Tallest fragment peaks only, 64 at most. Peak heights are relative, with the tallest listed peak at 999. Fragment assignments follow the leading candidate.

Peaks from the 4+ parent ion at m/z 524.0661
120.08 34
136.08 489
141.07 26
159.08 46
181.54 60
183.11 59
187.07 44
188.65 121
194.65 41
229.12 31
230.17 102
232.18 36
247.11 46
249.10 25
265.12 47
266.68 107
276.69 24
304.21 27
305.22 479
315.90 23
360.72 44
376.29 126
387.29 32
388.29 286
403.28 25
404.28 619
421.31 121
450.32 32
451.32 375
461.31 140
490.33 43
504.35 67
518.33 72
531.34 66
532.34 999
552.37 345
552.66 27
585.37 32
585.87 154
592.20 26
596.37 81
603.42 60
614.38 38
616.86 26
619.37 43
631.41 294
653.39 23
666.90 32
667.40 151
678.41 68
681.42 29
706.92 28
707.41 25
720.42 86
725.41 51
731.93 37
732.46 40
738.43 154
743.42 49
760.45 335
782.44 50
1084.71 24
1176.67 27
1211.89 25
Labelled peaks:
imm. Y	136.08
int. GE-CO	159.08
int. GE	187.07
int. VE	229.12
y2 2+	276.69
cleaved tag	305.22
y4-H2O 2+	360.72
a1	376.29
b1	404.28
y1	451.32
int. K(+304.21)G	490.33
a2	504.35
b2	532.34
y2	552.37
y5 2+	585.87
int. YK(+304.21)	596.37
a3	603.42
b3-NH3	614.38
int. K(+304.21)GE	619.37
b3	631.41
int. YK(+304.21)G	653.39
y6 2+	667.40
b6 2+	678.41
y3	681.42
b7 2+	706.92
int. EYK(+304.21)-H2O	707.41
y4-H2O	720.42
int. EYK(+304.21)	725.41
y7 2+	731.93
a4	732.46
y4	738.43
b4-NH3	743.42
b4	760.45
int. EYK(+304.21)G	782.44
Top candidate: (+304.21)-VQVEYK(+304.21)GETK(+304.21)
Confidence in the match: 99%
Modifications: a TMTpro tag on the N-terminus, a TMTpro tag on K6 and a TMTpro tag on K10
Molecular formula: C76[13C]21H160N16[15N]6O27
Species: Mus musculus
Order not shown by the fragments: none

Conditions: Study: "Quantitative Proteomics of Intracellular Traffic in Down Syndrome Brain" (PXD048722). The sample material stems from Mus musculus. Sample conditions: strain: Ts65Dn x B6C3F1 offspring; material: cerebral cortex synaptic fraction; extract: Triton-insoluble synaptic fraction. The peptides come from proteins digested with trypsin. The peptides were measured on Orbitrap Fusion.